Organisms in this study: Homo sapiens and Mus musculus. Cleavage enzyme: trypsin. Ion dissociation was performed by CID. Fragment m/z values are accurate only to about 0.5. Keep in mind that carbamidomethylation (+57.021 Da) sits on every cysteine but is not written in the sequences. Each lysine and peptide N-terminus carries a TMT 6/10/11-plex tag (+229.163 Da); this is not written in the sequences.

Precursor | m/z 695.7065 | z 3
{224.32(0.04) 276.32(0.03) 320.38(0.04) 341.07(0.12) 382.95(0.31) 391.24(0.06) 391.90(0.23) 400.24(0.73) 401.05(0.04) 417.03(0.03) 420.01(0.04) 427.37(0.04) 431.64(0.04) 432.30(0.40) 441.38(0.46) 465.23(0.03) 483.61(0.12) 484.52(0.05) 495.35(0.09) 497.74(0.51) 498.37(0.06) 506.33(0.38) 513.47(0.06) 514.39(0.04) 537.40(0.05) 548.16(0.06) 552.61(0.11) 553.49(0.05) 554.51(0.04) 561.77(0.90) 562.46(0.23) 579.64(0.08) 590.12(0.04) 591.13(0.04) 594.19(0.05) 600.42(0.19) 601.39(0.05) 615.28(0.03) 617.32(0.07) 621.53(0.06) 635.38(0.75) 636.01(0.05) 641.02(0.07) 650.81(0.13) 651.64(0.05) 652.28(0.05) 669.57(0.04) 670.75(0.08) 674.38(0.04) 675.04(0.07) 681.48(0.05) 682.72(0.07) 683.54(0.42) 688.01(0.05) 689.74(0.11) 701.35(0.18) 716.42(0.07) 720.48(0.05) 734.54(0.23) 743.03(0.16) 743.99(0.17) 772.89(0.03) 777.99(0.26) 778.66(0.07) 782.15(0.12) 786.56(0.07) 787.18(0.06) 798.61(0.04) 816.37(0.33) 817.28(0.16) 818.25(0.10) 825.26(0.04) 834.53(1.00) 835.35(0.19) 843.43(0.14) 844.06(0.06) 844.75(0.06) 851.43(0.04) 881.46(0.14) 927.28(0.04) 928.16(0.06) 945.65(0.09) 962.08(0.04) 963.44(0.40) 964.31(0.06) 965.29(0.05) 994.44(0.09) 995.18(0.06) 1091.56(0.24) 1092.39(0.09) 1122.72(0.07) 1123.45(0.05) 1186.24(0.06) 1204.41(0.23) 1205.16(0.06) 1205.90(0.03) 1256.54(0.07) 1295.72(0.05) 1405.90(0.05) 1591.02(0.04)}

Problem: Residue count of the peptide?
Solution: Residue count: 16.

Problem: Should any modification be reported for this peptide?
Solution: No modification to report.

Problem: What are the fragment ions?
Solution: 400.24 is y4, 600.42 is y6 +SL, 701.35 is y7 +T, 816.37 is y8 +D, 963.44 is y9 +F, 1091.56 is y10 +Q, 652.28 is y12^2 +VL, 495.35 is b2 +QH, 681.48 is b3 +W, 341.07 is b3^2, 391.90 is b4^2 +T, 881.46 is b5 +V, 441.38 is b5^2, 994.44 is b6 +L, 497.74 is b6^2, 1122.72 is b7 +Q, 561.77 is b7^2, 635.38 is b8^2 +F, 843.43 is b12^2, 734.54 is b10-18^2, 777.99 is b11-18^2, 834.53 is b12-18^2, 689.74 is precursor-18^3, 401.05 is y4 iso1, 601.39 is y6 iso1, 817.28 is y8 iso1, 964.31 is y9 iso1, 1092.39 is y10 iso1

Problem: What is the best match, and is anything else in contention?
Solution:
1) QHWTVLQFDTSLPAGR [0.99]

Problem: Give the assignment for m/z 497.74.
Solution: The ion b6^2 gives the peak at m/z 497.74; it corresponds to the first 6 residues (QHWTVL), charge 2+.

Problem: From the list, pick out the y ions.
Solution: y4, y6, y7, y8, y9, y10 and y12.

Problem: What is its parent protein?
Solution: Rab9 effector protein with kelch motifs (Rabepk, Q8VCH5, Mus musculus), residues 286 to 301.

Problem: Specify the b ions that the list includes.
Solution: b2, b3, b4, b5, b6, b7, b8 and b12.